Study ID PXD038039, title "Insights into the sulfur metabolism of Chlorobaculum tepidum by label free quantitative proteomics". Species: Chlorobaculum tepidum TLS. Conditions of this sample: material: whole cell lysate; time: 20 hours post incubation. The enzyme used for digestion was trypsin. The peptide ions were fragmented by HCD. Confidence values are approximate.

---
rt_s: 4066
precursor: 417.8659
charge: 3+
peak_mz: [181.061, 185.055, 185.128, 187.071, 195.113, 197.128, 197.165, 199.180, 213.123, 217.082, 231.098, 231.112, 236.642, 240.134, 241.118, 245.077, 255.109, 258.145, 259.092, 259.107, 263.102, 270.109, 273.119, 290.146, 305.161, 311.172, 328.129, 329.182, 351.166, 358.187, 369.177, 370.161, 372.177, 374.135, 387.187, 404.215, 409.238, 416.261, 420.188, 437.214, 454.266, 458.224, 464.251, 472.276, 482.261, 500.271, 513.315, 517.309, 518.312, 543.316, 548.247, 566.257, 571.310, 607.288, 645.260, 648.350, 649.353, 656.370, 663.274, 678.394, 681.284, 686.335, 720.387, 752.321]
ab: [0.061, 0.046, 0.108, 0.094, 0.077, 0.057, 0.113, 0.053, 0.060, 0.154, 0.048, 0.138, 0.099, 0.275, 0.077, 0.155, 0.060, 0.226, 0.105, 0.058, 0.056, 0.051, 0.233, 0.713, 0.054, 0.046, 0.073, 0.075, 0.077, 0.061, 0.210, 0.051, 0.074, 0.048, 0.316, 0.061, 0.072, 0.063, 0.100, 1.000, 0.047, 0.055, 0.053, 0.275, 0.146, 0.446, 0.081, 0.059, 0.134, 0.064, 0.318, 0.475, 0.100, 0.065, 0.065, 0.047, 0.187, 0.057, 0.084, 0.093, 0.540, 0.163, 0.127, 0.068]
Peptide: KEEIADEFDR
Match probability: 99%
Runners-up: n/a
Molecular formula: C53H82N14O21
Calculated monoisotopic mass: 1250.5779 Da
Precursor error: -1.6 ppm
Explained intensity: 72%
Backbone bonds with an ion: 7 of 9
From protein: S-adenosylmethionine synthase (metK, Q8KEG7)
Protein's organism: Chlorobaculum tepidum
Peak identities: 290.146 y2, 437.214 y3, 566.257 y4, 681.284 y5, 752.321 y6, 258.145 b2, 387.187 b3, 500.271 b4, 571.310 b5, 686.335 b6, 273.119 y2-17, 420.188 y3-17, 548.247 y4-18, 663.274 y5-18, 240.134 b2-18, 241.118 b2-17, 369.177 b3-18, 370.161 b3-17, 482.261 b4-18, 472.276 a4, 543.316 a5, 185.128 internal IA, 187.071 internal AD, 217.082 internal DE-28, 231.098 internal EE-28, 245.077 internal DE, 259.092 internal EE, 263.102 internal FD, 372.177 internal EEI